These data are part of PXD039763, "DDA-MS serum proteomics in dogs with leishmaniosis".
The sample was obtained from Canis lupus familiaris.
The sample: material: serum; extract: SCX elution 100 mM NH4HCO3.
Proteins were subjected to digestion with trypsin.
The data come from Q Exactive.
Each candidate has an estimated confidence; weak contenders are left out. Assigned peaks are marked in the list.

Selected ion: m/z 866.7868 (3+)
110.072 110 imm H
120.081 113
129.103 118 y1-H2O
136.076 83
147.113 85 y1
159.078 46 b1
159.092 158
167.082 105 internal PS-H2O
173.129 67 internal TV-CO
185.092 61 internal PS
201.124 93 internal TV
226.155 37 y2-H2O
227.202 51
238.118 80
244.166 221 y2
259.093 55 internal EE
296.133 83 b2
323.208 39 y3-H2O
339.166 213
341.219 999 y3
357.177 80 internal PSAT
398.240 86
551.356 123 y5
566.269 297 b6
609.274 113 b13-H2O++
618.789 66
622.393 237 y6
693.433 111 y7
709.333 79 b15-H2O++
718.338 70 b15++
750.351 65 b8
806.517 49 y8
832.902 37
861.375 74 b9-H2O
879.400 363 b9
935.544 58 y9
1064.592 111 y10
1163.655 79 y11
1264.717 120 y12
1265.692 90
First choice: (+57.02)-THAAGAPSEPSATVTVEELAAPLPPK
How sure: low, 60%
Other contenders: TH(+57.02)AAGAPSEPSATVTVEELAAPLPPK [very low, 30%]
Same sequence; the site is what is uncertain.
Source protein: Alpha-1-B glycoprotein (A1BG, A0A8I3MIF9); Location: 280-305; Protein's organism: Canis lupus; Neutral mass: 2597.339 Da